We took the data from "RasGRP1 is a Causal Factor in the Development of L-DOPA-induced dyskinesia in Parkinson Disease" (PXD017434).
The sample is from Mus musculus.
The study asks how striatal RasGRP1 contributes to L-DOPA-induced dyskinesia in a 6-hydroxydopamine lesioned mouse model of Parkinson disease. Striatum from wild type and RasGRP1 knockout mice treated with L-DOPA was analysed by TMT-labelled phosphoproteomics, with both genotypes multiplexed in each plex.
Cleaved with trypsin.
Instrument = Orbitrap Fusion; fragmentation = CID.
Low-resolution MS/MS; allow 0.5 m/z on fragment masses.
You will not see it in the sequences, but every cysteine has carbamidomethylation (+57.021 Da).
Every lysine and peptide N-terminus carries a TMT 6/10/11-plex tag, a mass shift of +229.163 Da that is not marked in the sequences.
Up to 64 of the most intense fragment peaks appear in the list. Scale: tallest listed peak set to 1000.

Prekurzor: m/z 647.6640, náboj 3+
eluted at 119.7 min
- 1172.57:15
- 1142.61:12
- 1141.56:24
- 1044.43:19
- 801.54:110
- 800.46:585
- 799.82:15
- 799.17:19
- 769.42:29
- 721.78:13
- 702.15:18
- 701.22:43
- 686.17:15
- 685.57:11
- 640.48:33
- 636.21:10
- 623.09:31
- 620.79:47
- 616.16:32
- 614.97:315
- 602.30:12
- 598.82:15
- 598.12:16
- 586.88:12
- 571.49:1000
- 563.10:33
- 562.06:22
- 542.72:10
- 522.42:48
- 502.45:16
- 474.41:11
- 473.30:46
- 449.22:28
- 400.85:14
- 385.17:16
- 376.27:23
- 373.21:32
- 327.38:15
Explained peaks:
376.27	y1
473.30	y2
474.41	y2 isotope
522.42	y7-H3PO4++
571.49	y7++
602.30	b3
614.97	precursor-H3PO4+++
620.79	y8++
640.48	y3
701.22	b4
702.15	b4 isotope
769.42	y4
800.46	b5
801.54	b5 isotope
1141.56	y7
1142.61	y8-H3PO4
1172.57	b8
Top candidate: EQDVVPFQES(ph)PK - confident
Modifications: phosphorylation on S10
Error: +0.2 ppm
Bond coverage: 7 of 11
From protein: SH3 and multiple ankyrin repeat domains protein 1 (Shank1, D3YZU1)
Position in protein: 404-415
Organism: Mus musculus
Measured neutral mass: 1939.970 Da